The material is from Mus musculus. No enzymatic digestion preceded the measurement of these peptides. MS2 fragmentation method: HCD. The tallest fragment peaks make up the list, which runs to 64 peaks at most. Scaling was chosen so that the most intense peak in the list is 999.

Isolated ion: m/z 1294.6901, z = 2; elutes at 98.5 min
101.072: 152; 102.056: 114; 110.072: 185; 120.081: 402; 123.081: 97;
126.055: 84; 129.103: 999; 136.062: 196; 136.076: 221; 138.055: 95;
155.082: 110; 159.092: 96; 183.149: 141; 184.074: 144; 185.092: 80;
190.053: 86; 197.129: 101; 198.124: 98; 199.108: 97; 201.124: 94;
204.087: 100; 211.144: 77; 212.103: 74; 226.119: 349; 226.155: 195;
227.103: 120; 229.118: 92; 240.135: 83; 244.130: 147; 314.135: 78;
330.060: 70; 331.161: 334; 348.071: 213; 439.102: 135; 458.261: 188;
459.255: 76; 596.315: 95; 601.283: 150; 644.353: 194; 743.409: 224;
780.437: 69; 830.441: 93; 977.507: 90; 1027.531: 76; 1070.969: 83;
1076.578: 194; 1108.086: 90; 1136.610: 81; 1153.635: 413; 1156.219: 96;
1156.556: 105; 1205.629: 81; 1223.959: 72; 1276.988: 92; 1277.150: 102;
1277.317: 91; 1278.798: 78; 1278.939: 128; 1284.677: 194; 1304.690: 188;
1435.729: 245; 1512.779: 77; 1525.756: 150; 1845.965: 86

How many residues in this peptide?
23 amino acid residues.

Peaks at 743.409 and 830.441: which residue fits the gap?
A gap of 87.032 fits serine (S), residue mass 87.032.

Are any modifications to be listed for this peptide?
None.

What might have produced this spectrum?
{"KTIDWVSFVEVMPQNQKAIGNAL": "99%"}

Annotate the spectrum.
  1153.635 y11
  1284.677 y12
  1512.779 y14
  1845.965 y17
  458.261 b4
  743.409 b6
  830.441 b7
  977.507 b8
  1076.578 b9
  1205.629 b10
  1304.690 b11
  1435.729 b12
  1108.086 b19(2+)
  1136.610 b20(2+)
  596.315 internal-PQNQK
  101.072 imm. Q
  102.056 imm. E
  120.081 imm. F
  159.092 imm. W